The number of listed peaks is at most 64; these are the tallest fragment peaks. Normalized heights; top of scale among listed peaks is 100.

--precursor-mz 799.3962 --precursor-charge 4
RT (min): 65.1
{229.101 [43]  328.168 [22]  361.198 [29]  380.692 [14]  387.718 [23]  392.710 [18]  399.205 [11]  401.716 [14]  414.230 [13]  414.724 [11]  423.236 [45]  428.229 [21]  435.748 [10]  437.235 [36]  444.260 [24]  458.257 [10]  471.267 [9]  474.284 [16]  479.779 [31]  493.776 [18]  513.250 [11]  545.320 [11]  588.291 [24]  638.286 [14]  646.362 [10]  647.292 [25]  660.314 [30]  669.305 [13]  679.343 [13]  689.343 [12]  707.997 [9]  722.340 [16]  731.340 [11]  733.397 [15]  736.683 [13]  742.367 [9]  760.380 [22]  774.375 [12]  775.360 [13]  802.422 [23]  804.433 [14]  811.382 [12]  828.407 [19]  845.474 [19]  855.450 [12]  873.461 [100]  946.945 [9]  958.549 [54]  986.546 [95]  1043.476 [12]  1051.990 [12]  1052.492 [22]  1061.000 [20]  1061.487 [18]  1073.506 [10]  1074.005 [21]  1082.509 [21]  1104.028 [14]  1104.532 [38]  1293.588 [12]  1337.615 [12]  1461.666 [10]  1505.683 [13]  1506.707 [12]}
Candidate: RKGMDTLALPMVANFPAPPTEEASTAIWR with an aluminium ion in place of three protons (+23.958 Da); the site is not settled
ID confidence: uncertain
What each peak is: internal PMV = 328.168; y2 = 361.198; b7-18(2+) = 392.710; internal PMVA = 399.205; b7(2+) = 401.716; b8-18(2+) = 428.229; b8(2+) = 437.235; y3 = 474.284; b9(2+) = 493.776; internal PMVAN = 513.250; y4 = 545.320; b5 = 588.291; y5 = 646.362; internal PMVANF = 660.314; b6 = 689.343; y6 = 733.397; y14(2+) = 775.360; b7 = 802.422; y7 = 804.433; b8-18 = 855.450; b8 = 873.461; a9 = 958.549; b9 = 986.546

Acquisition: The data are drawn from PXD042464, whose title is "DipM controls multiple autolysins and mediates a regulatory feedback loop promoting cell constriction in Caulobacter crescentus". Material from Caulobacter vibrioides was analysed. Recorded for this sample: strain: NA1000 derivative; material: cells; extract: anti-FLAG co-immunoprecipitation after formaldehyde crosslinking. Cleaved with trypsin. Which instrument and fragmentation? Q Exactive Plus and HCD.